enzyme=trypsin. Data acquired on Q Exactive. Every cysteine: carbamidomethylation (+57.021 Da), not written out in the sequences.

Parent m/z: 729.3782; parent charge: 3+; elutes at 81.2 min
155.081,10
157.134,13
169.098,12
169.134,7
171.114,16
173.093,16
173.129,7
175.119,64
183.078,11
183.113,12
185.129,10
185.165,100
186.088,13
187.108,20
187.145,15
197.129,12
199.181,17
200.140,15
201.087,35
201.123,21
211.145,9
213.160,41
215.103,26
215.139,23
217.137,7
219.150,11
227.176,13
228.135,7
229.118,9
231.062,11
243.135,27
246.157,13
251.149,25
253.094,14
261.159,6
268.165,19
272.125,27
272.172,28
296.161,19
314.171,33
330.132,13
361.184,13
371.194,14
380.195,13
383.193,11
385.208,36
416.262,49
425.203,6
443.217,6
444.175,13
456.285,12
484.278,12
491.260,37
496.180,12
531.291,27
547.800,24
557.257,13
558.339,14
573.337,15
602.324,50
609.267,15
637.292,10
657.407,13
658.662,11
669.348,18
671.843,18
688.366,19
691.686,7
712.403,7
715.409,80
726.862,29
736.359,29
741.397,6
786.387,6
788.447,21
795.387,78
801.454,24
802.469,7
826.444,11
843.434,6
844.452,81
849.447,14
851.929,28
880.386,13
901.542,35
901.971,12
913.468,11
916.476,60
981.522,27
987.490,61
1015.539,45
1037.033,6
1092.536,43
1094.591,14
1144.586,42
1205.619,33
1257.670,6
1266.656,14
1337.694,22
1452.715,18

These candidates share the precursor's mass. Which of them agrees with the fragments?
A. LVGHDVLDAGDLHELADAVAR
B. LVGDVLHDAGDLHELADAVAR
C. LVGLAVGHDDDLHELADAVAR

LVGDVLHDAGDLHELADAVAR, listed as B. The matched b and y ions number 24 for A, 28 for B and 18 for C.

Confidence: 99%
Peak annotations:
175.12 y(1)
246.16 y(2)
416.26 y(4)
531.29 y(5)
602.32 y(6)
715.41 y(7)
844.45 y(8)
981.52 y(9)
491.26 y(9)²⁺
1094.59 y(10)
547.80 y(10)²⁺
1266.66 y(12)
1337.69 y(13)
669.35 y(13)²⁺
1452.72 y(14)
726.86 y(14)²⁺
795.39 y(15)²⁺
851.93 y(16)²⁺
987.49 y(19)²⁺
658.66 y(19)³⁺
1037.03 y(20)²⁺
691.69 y(20)³⁺
213.16 b(2)
385.21 b(4)
484.28 b(5)
849.45 b(8)
1092.54 b(11)
1205.62 b(12)
671.84 b(13)²⁺
736.36 b(14)²⁺
826.44 y(8)-H2O
786.39 y(15)-H2O²⁺
185.17 a(2)
456.29 a(5)
157.13 internal-LA-CO
171.11 internal-AV
185.13 internal-LA
187.11 internal-DV-CO
201.12 internal-DL-CO
215.10 internal-DV
215.14 internal-EL-CO
229.12 internal-DL
243.14 internal-EL
251.15 internal-LH
253.09 internal-HD
272.13 internal-VGD
296.16 internal-ELA-H2O
314.17 internal-ELA
371.19 internal-VGDV
380.20 internal-LHE